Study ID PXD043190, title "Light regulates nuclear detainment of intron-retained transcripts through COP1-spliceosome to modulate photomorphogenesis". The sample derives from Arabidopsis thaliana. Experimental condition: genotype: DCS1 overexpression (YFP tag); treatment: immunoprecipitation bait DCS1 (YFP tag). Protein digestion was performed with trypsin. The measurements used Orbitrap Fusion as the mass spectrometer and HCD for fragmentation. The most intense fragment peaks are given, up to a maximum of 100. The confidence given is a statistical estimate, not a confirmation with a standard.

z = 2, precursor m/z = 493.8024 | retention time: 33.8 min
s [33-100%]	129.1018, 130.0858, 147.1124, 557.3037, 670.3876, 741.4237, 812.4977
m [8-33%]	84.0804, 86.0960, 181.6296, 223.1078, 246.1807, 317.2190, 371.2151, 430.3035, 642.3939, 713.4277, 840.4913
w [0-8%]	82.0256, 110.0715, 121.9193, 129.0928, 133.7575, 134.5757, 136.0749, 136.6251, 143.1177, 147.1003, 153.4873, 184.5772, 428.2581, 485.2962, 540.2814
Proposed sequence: RSLAEIAVK (99%)
PTMs: none | Chemical formula: C43H79N13O13 | Calculated monoisotopic mass: 985.5920 Da | Share of listed intensity explained: 88% | Bonds covered: 5 of 8 | Residues the ladder does not order: R1-A4
Annotated peaks: 147.1124: y1, 246.1807: y2, 317.2190: y3, 430.3035: y4, 428.2581: b4, 557.3037: b5, 670.3876: b6, 741.4237: b7, 371.2151: b7++, 840.4913: b8, 129.1018: y1-H2O, 130.0858: y1-NH3, 540.2814: b5-NH3, 642.3939: a6, 713.4277: a7, 812.4977: a8, 84.0804: K-NH3 immonium, 86.0960: L/I immonium